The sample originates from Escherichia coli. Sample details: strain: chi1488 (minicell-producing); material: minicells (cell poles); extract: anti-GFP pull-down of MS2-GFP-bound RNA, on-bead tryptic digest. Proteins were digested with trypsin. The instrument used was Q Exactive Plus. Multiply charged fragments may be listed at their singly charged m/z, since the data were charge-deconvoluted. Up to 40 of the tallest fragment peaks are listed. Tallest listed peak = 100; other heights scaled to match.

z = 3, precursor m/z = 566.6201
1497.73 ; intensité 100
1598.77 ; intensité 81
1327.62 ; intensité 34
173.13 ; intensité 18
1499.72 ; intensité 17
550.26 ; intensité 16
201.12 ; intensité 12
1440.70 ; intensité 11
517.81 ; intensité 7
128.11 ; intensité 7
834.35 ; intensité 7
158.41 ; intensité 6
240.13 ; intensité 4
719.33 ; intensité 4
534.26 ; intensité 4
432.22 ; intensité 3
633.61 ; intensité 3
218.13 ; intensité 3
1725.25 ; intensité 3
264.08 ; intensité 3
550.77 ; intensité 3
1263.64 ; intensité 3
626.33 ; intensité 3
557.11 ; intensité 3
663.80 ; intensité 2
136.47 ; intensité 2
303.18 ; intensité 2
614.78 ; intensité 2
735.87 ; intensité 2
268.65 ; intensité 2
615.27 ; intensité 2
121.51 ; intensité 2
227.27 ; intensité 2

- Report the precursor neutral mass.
  Result 1696.838 Da; calc: (m/z − 1.00728) × 3.

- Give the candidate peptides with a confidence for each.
  * VTGIVEHKDATDEQR | 99%

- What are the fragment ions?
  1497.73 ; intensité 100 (y13)
1598.77 ; intensité 81 (y14)
1327.62 ; intensité 34 (y11)
173.13 ; intensité 18 (a2)
1499.72 ; intensité 17 (none)
550.26 ; intensité 16 (y9++)
201.12 ; intensité 12 (b2)
1440.70 ; intensité 11 (y12)
517.81 ; intensité 7 (none)
128.11 ; intensité 7 (none)
834.35 ; intensité 7 (y7)
158.41 ; intensité 6 (none)
240.13 ; intensité 4 (b3-H2O)
719.33 ; intensité 4 (y6)
534.26 ; intensité 4 (none)
432.22 ; intensité 3 (y3)
633.61 ; intensité 3 (none)
218.13 ; intensité 3 (none)
1725.25 ; intensité 3 (none)
264.08 ; intensité 3 (none)
550.77 ; intensité 3 (none)
1263.64 ; intensité 3 (none)
626.33 ; intensité 3 (none)
557.11 ; intensité 3 (none)
663.80 ; intensité 2 (none)
136.47 ; intensité 2 (none)
303.18 ; intensité 2 (y2)
614.78 ; intensité 2 (y10++)
735.87 ; intensité 2 (none)
268.65 ; intensité 2 (none)
615.27 ; intensité 2 (none)
121.51 ; intensité 2 (none)
227.27 ; intensité 2 (none)

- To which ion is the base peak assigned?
  Ion y13 is the peak at m/z 1497.73: the last 13 residues (GIVEHKDATDEQR), charge 1+.